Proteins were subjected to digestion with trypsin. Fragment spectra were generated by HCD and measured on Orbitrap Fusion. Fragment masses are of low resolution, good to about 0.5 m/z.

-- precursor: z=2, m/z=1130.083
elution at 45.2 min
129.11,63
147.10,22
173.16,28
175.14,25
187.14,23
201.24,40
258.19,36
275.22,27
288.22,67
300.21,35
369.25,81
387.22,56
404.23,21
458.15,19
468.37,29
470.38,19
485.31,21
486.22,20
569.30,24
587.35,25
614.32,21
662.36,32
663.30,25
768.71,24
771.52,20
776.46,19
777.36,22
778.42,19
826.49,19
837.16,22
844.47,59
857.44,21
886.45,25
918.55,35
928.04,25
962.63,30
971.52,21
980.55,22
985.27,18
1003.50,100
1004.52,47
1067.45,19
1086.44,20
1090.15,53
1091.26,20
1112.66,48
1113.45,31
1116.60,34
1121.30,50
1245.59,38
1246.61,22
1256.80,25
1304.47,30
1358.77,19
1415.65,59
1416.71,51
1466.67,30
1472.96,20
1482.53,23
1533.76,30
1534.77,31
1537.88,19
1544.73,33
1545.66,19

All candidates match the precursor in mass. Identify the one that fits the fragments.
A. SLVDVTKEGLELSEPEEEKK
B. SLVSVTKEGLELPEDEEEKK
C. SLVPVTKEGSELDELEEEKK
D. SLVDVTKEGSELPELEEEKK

It's B: SLVSVTKEGLELPEDEEEKK.

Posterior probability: 99%
Peak identities: 147.10 = y1, 275.22 = y2, 404.23 = y3, 662.36 = y5, 777.36 = y6, 1003.50 = y8, 1116.60 = y9, 1245.59 = y10, 1358.77 = y11, 1415.65 = y12, 1544.73 = y13, 837.16 = y14 2+, 980.55 = y17 2+, 201.24 = b2, 300.21 = b3, 387.22 = b4, 587.35 = b6, 844.47 = b8, 1256.80 = b12, 129.11 = y1-H2O, 258.19 = y2-NH3, 614.32 = y10-H2O 2+, 928.04 = y16-H2O 2+, 971.52 = y17-H2O 2+, 369.25 = b4-H2O, 468.37 = b5-H2O, 569.30 = b6-H2O, 826.49 = b8-H2O, 173.16 = a2, 1121.30 = p-H2O 2+, 1004.52 = y8 M+1, 1246.61 = y10 M+1, 1416.71 = y12 M+1, 1545.66 = y13 M+1